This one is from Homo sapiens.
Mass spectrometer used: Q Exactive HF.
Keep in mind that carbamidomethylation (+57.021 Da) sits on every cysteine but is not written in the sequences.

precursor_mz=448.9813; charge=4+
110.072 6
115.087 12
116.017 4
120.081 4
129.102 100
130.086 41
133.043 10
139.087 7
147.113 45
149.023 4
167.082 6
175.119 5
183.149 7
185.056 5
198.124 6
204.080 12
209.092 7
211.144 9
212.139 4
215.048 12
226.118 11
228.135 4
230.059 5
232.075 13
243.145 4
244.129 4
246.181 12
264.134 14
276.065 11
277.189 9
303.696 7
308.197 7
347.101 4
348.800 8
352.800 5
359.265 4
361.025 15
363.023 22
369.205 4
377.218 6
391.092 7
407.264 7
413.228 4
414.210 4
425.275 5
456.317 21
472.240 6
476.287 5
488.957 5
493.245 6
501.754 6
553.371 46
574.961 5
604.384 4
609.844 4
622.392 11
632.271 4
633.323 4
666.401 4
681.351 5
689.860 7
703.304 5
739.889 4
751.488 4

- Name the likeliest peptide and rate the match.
  ACDDKLNKKS[Phospho]PPLVK
Confidence: 99%

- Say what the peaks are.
  129.102 is y1-H2O; 553.371 is y5; 147.113 is y1; 130.086 is y1-NH3; 456.317 is y4; 232.075 is b2; 246.181 is y2; 204.080 is a2; 622.392 is y6-H3PO4; 133.043 is imm(C(cam)); 277.189 is y5^2; 308.197 is internal PPL; 391.092 is internal CDD; 407.264 is internal PPLV; 472.240 is internal DDKL; 703.304 is b6; 347.101 is b3; 666.401 is y11^2; 359.265 is y3

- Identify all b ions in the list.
  b2, b3 and b6.

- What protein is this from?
  C-myc promoter-binding protein (DENND4A, Q7Z401), residues 1231 to 1245.

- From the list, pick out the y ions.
  y1, y2, y3, y4, y5 and y11.